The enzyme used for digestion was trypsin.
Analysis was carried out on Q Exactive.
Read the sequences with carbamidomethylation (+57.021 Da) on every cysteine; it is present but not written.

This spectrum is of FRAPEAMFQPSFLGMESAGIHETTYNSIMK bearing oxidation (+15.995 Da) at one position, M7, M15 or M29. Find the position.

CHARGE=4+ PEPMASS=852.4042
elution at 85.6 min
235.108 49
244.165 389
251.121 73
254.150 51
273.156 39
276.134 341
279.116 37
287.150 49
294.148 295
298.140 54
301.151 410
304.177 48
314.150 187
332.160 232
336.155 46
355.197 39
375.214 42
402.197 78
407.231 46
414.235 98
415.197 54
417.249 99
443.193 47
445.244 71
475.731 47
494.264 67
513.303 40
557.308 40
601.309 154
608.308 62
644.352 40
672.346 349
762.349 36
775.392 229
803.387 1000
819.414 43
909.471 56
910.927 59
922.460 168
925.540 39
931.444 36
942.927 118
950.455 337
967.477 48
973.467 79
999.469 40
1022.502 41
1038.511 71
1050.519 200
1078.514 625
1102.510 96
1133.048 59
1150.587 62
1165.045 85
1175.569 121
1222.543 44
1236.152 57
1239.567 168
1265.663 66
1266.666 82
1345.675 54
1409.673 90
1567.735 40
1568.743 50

The site turns out to be M29: FRAPEAMFQPSFLGMESAGIHETTYNSIM[Oxidation]K. M29 accounts for y2 at 294.148, y9 at 1102.510 and y10 at 1239.567, which M15 cannot do. The observation of b7 at 803.387, b8 at 950.455 and b9 at 1078.514 is consistent with M29 and inconsistent with M7.

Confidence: firm, 99%
Annotation: 803.39 (b7), 1078.51 (b9), 672.35 (b6), 276.13 (internal FQ), 950.46 (b8), 294.15 (y2), 332.16 (internal PSF), 775.39 (a7), 1050.52 (a9), 314.15 (internal PSF-H2O), 922.46 (a8), 1239.57 (y10), 601.31 (b5), 1175.57 (b10), 942.93 (y17²⁺), 1102.51 (y9), 1409.67 (b12), 1165.05 (y21²⁺), 973.47 (y8), 402.20 (b7²⁺), 251.12 (internal MF-CO), 1038.51 (y9-CH4SO), 445.24 (internal PSFL), 494.26 (y4), 608.31 (y5), 1133.05 (y21-CH4SO²⁺), 910.93 (y17-CH4SO²⁺), 909.47 (y8-CH4SO), 1345.68 (y12-CH4SO), 298.14 (internal APE), 1568.74 (y14+i), 235.11 (internal SF), 287.15 (b2-NH3), 304.18 (b2), 475.73 (b8²⁺), 407.23 (y3), 1222.54 (y10-NH3), 375.21 (b3), 1567.74 (y14), 644.35 (a6), 999.47 (b18²⁺), 279.12 (internal MF)
Likely also present: SNVLVTAYSPLGSPDRPWAKPDEPLLLEDPK/4 at m/z 851.95, with 244.17 (y2), 301.15 (b3), 414.24 (b4), 513.30 (b5), 1265.66 (y11)